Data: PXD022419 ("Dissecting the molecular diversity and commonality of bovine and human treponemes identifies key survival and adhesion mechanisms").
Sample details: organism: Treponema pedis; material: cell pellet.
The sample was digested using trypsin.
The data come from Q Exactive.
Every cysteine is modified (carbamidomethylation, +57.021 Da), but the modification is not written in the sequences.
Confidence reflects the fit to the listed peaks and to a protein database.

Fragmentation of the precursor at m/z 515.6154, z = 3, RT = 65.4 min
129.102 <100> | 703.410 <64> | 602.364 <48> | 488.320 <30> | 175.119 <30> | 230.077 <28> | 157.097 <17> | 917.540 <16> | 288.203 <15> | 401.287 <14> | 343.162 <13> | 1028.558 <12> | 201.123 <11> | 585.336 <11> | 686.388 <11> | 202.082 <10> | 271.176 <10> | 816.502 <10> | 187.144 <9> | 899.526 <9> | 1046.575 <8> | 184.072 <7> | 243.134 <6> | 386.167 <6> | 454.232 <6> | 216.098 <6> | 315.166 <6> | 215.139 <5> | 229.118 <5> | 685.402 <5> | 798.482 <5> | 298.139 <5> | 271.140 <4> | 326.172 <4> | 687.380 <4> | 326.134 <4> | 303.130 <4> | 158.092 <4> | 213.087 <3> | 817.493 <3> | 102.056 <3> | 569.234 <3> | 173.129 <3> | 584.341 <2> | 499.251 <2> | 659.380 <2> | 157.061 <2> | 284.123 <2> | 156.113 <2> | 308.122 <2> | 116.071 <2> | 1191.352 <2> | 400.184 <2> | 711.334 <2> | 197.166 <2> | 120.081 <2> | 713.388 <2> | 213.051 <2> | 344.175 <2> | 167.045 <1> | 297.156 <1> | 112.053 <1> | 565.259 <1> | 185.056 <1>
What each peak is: y1 +R 175.12, y2 +L 288.20, y3 +L 401.29, y4 +S 488.32, y5 +N 602.36, y6 +T 703.41, y7 +L 816.50, y8 +T 917.54, y9 +E 1046.58, b2 +GV 157.10, b3 +N 271.14, b4 +D 386.17, b5 +L 499.25, y1-NH3 158.09, y2-NH3 271.18, y5-NH3 585.34, y6-H2O 685.40, y6-NH3 686.39, y7-H2O 798.48, y8-H2O 899.53, b7-H2O 711.33, a2 129.10, int SL-CO 173.13, int NS-H2O 184.07, int TL-CO 187.14, int SL 201.12, int NS 202.08, int TL 215.14, int TN 216.10, int DL 229.12, int ND 230.08, int LE 243.13, int NSL-H2O 297.16, int TNS 303.13, int NSL 315.17, int NDL 343.16, immonium E 102.06
Best hit: GVNDLETLTNSLLR
Assignment confidence: almost certain, 99%
Explained intensity: 88%; Backbone bonds with an ion: 12 of 13; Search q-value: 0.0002; Neutral mass: 1543.824 Da; Residues the ladder does not order: G1-V2